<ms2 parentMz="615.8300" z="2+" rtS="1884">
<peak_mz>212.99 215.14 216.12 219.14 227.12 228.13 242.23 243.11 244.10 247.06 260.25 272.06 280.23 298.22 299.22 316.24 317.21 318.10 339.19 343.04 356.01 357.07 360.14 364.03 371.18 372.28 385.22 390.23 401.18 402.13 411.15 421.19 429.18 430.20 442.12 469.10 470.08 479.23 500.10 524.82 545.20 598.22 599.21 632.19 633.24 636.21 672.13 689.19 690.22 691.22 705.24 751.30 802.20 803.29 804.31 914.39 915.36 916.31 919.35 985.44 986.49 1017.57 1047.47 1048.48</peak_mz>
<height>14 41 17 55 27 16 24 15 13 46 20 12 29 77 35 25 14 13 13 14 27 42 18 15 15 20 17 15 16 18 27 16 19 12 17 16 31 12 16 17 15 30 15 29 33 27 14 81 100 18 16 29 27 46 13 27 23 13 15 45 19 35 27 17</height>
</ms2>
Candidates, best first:
1. ITTLIGPNGC[Carbamidomethyl]GK (prob. 99%)
Modifications: carbamidomethylation on C10; Chemical formula: C52H91N15O17S; Calculated monoisotopic mass: 1229.6438 Da; Precursor error: +1.3 ppm; Protein: Iron(3+)-hydroxamate import ATP-binding protein FhuC (fhuC, P49938); Organism: Bacillus subtilis; Stretches of unproven order: I1-T2, P7-N8, C10-K12
Fragment matches: 689.19: y7, 298.22: b3-H2O, 215.14: b2, 632.19: y6, 411.15: b4-H2O, 802.20: y8, 316.24: b3, 429.18: b4, 401.18: a4, 421.19: y4, 364.03: y3

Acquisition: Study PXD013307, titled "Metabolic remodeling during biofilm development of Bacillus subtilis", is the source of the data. Taxon: Bacillus subtilis subsp. subtilis NCIB 3610 = ATCC 6051 = DSM 10. Protein digestion was performed with trypsin. The technique used to fragment the peptides was HCD. Fragment m/z values are accurate only to about 0.5.